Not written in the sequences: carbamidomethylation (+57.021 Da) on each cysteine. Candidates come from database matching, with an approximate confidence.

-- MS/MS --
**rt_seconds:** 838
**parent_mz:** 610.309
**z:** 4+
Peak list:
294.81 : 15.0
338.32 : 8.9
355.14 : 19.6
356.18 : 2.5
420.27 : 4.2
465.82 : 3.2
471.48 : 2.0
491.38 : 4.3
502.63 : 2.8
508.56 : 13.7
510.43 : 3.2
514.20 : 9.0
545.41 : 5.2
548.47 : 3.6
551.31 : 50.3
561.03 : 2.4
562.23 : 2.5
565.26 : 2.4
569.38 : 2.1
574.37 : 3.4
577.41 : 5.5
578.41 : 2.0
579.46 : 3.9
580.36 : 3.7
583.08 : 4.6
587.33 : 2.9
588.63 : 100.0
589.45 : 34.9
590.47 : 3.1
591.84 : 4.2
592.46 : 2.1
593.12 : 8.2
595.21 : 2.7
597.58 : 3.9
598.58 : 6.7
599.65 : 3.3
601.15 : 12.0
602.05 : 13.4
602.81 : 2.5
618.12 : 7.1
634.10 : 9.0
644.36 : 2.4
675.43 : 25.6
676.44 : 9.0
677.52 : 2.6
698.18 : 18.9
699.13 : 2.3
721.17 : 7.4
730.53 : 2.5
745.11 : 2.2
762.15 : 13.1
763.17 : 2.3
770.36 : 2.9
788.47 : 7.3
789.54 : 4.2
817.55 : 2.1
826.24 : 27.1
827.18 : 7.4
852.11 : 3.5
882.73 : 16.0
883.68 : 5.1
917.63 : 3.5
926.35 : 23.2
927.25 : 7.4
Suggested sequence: STRLEQHSQQAQQQLSPATSGR [99%]
Modified residues: none; Elemental formula: C98H164N36O37; Calculated mass: 2437.2058 Da; Cleavages seen: 7 of 21; Protein: Torsin-1A-interacting protein 1 (Tor1aip1, Q5PQX1); Position in protein: 127-148; Organism: Rattus norvegicus; Measured neutral mass: 2437.207 Da
Identified fragments: y4 (420.27), y5 (491.38), y7 (675.43), y7^2 (338.32), y8 (788.47), b11^2 (634.10), b12^2 (698.18), b13^2 (762.15), b13^3 (508.56), b14^2 (826.24), b14^3 (551.31), b15^2 (882.73), y6 or b15^3 (588.63), b16^2 or y17^2 (926.35), y7 13C (676.44), y8 13C (789.54)

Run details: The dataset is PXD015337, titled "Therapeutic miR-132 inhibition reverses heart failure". Source organism: Rattus norvegicus. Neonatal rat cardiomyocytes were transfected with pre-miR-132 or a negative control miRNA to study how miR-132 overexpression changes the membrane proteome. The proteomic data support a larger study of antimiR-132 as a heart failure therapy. Experimental condition: material: neonatal rat cardiomyocytes, membrane protein fraction. For digestion, trypsin was used. Measured on Orbitrap Fusion Lumos. Expect fragment mass errors of up to 0.5 m/z.